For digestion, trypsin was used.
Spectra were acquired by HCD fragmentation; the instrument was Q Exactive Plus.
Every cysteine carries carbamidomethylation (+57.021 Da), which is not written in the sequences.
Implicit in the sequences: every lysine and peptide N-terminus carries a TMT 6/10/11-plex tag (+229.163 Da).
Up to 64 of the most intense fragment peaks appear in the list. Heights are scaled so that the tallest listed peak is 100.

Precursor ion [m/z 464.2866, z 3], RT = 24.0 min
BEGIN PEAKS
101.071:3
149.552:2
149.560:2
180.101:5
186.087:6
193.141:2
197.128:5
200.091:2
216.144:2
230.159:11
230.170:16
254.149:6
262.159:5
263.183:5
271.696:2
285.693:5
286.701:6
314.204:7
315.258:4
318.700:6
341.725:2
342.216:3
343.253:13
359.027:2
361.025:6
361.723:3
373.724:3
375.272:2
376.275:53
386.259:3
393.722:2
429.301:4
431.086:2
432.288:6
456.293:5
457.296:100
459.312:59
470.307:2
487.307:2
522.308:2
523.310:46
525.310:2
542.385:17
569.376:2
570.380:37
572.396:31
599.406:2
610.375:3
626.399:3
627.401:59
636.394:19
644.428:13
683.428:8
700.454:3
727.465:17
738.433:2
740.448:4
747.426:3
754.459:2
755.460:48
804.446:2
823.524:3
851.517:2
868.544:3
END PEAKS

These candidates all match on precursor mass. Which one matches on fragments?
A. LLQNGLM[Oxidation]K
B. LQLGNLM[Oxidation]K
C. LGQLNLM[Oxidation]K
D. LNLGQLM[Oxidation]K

Chosen: D (LNLGQLM[Oxidation]K). The number of matched b and y ions is 8 for A, 8 for B, 8 for C and 11 for D.

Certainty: 99%
Peak annotations:
101.07	immonium Q
186.09	internal GQ
230.16	y2-64(2+)
230.17	cleaved tag
262.16	y2(2+)
286.70	y3-64(2+)
315.26	a1
318.70	y3(2+)
343.25	b1
376.28	y1
429.30	a2
457.30	b2
459.31	y2-64
523.31	y2
542.39	a3
570.38	b3
572.40	y3-64
599.41	a4
610.38	b4-17
627.40	b4
636.39	y3
700.45	y4-64
727.47	a5
738.43	b5-17
747.43	y4-17
755.46	b5
804.45	y5-17
851.52	b6-17
868.54	b6